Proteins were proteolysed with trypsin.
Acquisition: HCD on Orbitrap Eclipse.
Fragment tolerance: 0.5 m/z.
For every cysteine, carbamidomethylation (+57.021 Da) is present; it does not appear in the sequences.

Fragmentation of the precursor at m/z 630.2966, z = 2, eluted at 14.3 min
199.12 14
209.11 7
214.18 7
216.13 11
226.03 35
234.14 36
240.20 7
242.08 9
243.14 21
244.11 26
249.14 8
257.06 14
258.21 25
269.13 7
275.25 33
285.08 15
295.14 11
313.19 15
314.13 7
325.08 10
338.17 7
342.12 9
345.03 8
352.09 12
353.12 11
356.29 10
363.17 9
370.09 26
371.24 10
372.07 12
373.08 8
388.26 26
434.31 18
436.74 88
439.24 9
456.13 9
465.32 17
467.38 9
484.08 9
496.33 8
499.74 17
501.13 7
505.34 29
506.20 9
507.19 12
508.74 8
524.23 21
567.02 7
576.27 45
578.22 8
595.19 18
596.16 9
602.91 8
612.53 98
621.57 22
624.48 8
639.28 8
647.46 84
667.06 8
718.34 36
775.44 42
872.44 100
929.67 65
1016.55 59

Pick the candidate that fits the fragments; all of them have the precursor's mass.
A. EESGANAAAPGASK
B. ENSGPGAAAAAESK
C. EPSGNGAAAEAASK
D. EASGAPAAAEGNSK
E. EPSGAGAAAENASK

B (ENSGPGAAAAAESK). Compare the matched b and y ions: 2 for A, 16 for B, 9 for C, 3 for D and 3 for E.

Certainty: high, 99%
Matched peaks: [(234.14, "y2"), (363.17, "y3"), (434.31, "y4"), (505.34, "y5"), (576.27, "y6"), (647.46, "y7"), (718.34, "y8"), (775.44, "y9"), (872.44, "y10"), (436.74, "y10²⁺"), (929.67, "y11"), (465.32, "y11²⁺"), (1016.55, "y12"), (508.74, "y12²⁺"), (244.11, "b2"), (388.26, "b4"), (226.03, "b2-H2O"), (313.19, "b3-H2O"), (370.09, "b4-H2O"), (467.38, "b5-H2O"), (524.23, "b6-H2O"), (595.19, "b7-H2O"), (216.13, "a2"), (621.57, "prec-H2O²⁺"), (506.20, "y5 iso1"), (596.16, "b7-H2O iso1")]